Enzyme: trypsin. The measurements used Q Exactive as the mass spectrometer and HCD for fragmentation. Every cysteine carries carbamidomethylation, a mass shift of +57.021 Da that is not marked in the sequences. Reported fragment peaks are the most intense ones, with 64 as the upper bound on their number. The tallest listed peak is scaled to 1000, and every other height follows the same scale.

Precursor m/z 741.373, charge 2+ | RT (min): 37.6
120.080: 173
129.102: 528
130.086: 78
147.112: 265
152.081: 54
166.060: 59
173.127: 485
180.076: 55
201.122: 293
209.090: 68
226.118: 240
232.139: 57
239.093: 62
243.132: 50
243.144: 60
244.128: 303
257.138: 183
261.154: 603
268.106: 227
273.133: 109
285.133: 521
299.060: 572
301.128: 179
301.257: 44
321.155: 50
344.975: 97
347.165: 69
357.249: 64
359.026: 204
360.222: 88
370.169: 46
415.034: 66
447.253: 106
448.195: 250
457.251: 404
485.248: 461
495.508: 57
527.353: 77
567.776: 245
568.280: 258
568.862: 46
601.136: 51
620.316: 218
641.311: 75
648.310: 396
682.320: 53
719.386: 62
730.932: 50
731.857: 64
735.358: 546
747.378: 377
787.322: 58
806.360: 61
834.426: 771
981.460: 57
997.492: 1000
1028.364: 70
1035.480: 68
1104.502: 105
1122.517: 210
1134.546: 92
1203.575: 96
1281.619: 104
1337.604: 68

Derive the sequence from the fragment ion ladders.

The precursor m/z of 741.373 at charge 2+ translates to a neutral mass of 1480.731 Da.

y ions read from the C-terminal end; the starting point is water plus a proton (19.018):
y1 147.112: +128.094 = K
y2 261.154: +114.042 = N
y3 360.222: +99.068 = V
y4 447.253: +87.031 = S
y? 735.358: +288.105 = tentatively C(+57.02) + Q, order unknown
y? 997.492: +262.134 = tentatively V + Y, order unknown
y? 1134.546: +137.054 = H
y? 1281.619: +147.073 = F
Final y -> MH+: 200.12 = tentatively L/I + S, or T + V, order unknown

b ladder, starting at 1.007 for a proton, read from the N-terminus:
b2 201.122: +200.115 = tentatively L/I + S, or T + V, order unknown
b4 485.248: +284.126 = tentatively F + H, order unknown
b5 648.310: +163.062 = Y
b6 747.378: +99.068 = V
b? 1035.480: +288.102 = tentatively C(+57.02) + Q, order unknown
b? 1122.517: +87.037 = S
Going from the last b ion to the whole peptide (MH+ minus water): 341.21 = a gap that this step does not resolve

What the steps support is <gap 200.115>FHYV<gap 288.102>SVNK; they leave the rest open.

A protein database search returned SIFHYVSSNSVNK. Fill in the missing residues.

SI weighs 200.116, for the gap of 200.115.
SSN weighs 288.107, for the gap of 288.102.
The whole peptide comes to 1480.731 Da, against 1480.731 measured.

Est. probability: 99%
Assigned peaks: y9 at 997.492, y2 at 261.154, y7 at 735.358, y1-H2O at 129.102, internal FH at 285.133, a2 at 173.127, b4 at 485.248, a4 at 457.251, b5 at 648.310, b6 at 747.378, y2-NH3 at 244.128, b2 at 201.122, y1 at 147.112, y10++ M+1 at 568.280, internal FHY at 448.195, y10++ at 567.776, a5 at 620.316, b10 at 1122.517, internal FH-CO at 257.138, internal HY at 301.128, immonium F at 120.080, internal HY-CO at 273.133, y4 at 447.253, b10-H2O at 1104.502, y11 at 1281.619, b11-H2O at 1203.575, y10 at 1134.546, y3 at 360.222, y1-NH3 at 130.086, y11++ at 641.311, b9 at 1035.480, a6 at 719.386, y2-H2O at 243.144